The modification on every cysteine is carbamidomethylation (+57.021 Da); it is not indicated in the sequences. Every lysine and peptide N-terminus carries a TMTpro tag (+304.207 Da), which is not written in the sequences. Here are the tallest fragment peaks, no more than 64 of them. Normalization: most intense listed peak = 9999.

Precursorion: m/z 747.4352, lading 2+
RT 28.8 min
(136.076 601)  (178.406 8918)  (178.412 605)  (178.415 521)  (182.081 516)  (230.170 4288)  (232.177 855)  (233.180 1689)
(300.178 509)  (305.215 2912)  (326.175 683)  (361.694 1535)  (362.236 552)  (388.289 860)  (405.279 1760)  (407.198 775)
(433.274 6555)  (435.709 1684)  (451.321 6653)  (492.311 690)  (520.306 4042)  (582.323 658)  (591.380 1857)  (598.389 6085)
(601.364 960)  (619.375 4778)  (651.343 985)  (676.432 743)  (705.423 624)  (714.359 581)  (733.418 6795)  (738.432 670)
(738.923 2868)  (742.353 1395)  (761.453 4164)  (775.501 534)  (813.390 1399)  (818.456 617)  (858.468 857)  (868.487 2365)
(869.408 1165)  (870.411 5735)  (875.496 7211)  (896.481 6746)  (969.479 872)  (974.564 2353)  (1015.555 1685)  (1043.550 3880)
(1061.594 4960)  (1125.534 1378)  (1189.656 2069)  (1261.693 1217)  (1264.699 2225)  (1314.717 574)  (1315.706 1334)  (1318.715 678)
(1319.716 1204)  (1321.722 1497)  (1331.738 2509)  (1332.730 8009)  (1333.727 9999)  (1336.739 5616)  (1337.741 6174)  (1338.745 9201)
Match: QSVNYFK
Conf.: 99%
Other contenders: none in contention
Formula: C57[13C]14H110N12[15N]4O18
Calculated monoisotopic mass: 1492.8535 Da
Precursor error: +1.6 ppm
Explained intensity: 47%
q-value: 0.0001
Neutral mass: 1492.856 Da
Stretches of unproven order: none
Labelled peaks: 136.08 = Y immonium, 305.22 = tag ion, 405.28 = a(1), 433.27 = b(1), 451.32 = y(1), 492.31 = a(2), 520.31 = b(2), 591.38 = a(3), 598.39 = y(2), 601.36 = b(3)-18, 619.38 = b(3), 705.42 = a(4), 733.42 = b(4), 738.43 = parent-18(2+), 738.92 = parent-17(2+), 761.45 = y(3), 858.47 = y(4)-17, 868.49 = a(5), 875.50 = y(4), 896.48 = b(5), 974.56 = y(5), 1015.56 = a(6), 1043.55 = b(6), 1061.59 = y(6)

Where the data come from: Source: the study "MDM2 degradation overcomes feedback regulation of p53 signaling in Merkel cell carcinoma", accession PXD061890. Sample: Homo sapiens. Proteins were digested with trypsin. The fragmentation method was HCD, and the measurements were made on Orbitrap Fusion Lumos.